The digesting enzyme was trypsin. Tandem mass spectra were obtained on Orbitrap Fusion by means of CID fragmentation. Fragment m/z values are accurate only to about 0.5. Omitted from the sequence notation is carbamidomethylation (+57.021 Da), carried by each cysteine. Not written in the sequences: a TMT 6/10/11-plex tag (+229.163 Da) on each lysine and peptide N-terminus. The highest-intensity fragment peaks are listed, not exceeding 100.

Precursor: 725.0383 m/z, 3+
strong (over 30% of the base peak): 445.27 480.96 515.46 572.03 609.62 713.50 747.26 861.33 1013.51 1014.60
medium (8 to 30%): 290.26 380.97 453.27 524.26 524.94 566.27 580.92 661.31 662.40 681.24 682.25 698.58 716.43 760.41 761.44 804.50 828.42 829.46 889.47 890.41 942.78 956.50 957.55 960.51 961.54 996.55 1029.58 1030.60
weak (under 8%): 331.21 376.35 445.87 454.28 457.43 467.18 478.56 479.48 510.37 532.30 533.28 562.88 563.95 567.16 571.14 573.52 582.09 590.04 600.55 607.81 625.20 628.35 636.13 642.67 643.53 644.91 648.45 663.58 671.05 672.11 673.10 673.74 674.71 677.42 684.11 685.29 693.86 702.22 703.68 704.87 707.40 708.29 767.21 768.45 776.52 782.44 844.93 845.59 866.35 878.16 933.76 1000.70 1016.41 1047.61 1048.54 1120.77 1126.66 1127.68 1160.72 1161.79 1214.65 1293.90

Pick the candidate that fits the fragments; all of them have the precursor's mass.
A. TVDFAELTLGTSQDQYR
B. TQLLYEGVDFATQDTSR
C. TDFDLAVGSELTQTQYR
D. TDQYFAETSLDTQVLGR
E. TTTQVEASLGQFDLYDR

The peptide is TTTQVEASLGQFDLYDR (E).

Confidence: confident
Ions assigned: 290.26 (y2+), 331.21 (b1+), 380.97 (b5++), 445.27 (b6++), 453.27 (y3+), 454.28 (y3+ 13C), 480.96 (b7++), 515.46 (b8-H2O++), 524.26 (b8++), 533.28 (b3+), 566.27 (y4+), 572.03 (b9-H2O++), 580.92 (b9++), 609.62 (b10++), 661.31 (b4+), 662.40 (b4+ 13C), 681.24 (y5+), 682.25 (y5+ 13C), 698.58 (y12-H2O++), 707.40 (y12++), 747.26 (b12++), 760.41 (b5+), 761.44 (b5+ 13C), 804.50 (b13++), 828.42 (y6+), 829.46 (y6+ 13C), 861.33 (b14++), 889.47 (b6+), 942.78 (b15++), 956.50 (y7+), 957.55 (y7+ 13C), 960.51 (b7+), 961.54 (b7+ 13C), 1013.51 (y8+), 1029.58 (b8-H2O+), 1030.60 (b8-H2O+ 13C), 1047.61 (b8+), 1048.54 (b8+ 13C), 1126.66 (y9+), 1160.72 (b9+), 1161.79 (b9+ 13C)